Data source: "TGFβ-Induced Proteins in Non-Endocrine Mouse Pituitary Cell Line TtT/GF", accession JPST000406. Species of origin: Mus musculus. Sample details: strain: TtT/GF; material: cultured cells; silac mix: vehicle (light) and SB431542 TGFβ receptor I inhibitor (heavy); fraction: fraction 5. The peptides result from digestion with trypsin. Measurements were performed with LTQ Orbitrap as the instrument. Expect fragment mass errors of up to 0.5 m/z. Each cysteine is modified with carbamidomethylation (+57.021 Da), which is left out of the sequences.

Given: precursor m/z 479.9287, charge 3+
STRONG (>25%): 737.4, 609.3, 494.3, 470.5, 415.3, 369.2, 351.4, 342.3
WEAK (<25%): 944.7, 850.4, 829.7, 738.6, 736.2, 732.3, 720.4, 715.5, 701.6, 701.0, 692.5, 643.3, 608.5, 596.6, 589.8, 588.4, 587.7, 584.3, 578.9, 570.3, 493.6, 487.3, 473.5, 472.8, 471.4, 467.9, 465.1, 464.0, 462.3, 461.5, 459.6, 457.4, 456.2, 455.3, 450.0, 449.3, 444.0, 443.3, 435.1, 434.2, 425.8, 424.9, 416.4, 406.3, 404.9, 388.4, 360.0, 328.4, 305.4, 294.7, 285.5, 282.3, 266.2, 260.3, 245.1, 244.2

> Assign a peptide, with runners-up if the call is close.
R[Label:13C(6)]PQVTLQDPDEK[Label:13C(6)], probability 99%

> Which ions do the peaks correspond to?
282.3: y2; 494.3: y4; 609.3: y5; 737.4: y6; 369.2: y6 2+; 850.4: y7; 425.8: y7 2+; 589.8: y10 2+; 260.3: b2; 487.3: b4; 244.2: b4 2+; 588.4: b5; 294.7: b5 2+; 351.4: b6 2+; 415.3: b7 2+; 944.7: b8; 472.8: b8 2+; 578.9: b10 2+; 643.3: b11 2+; 342.3: b6-H2O 2+; 406.3: b7-H2O 2+; 464.0: b8-H2O 2+; 738.6: y6 isotope

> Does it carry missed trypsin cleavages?
The peptide contains none.

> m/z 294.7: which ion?
Peak at m/z 294.7, assigned b5 2+: the first 5 residues (RPQVT), charge 2+.

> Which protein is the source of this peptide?
NADH-cytochrome b5 reductase 1 (Cyb5r1, Q9DB73), residues 35 to 46.

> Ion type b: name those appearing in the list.
b2, b4, b5, b6, b7, b8, b10 and b11.